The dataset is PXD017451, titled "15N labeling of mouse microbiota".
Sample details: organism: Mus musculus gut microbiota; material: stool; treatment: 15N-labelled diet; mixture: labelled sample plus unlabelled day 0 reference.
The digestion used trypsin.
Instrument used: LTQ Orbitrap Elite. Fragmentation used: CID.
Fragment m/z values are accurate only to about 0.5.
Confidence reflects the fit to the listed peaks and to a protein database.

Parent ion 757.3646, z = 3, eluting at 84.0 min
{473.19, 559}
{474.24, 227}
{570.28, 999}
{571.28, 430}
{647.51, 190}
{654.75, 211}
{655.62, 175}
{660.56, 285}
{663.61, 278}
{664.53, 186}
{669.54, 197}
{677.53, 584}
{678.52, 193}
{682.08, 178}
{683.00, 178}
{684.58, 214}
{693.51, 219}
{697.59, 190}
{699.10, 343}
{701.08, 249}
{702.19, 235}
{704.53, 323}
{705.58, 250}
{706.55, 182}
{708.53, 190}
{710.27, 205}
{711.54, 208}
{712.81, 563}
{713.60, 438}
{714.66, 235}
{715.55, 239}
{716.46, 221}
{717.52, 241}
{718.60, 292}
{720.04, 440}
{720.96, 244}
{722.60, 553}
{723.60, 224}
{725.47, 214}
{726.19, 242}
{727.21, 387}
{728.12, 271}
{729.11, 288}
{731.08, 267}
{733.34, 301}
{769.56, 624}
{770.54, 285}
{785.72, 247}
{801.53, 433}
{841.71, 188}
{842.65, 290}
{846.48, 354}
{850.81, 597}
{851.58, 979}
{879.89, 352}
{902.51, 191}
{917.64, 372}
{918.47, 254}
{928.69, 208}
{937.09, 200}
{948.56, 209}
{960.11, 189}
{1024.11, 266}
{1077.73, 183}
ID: DRDIAMVFQNYALYPHMSV (confident, 99%)
PTMs: none | Bond coverage: 7 of 18 | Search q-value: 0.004 | Peptide ends: one end was not made by the enzyme | Order not shown by the fragments: D1-V7, Q9-Y11, H16-V19
Ions assigned:
473.19  y4
570.28  y5
733.34  y6
846.48  y7
917.64  y8
801.53  b7
948.56  b8
677.53  b11²⁺
712.81  b12²⁺
769.56  b13²⁺
850.81  b14²⁺ or y14²⁺
474.24  y4+i
918.47  y8+i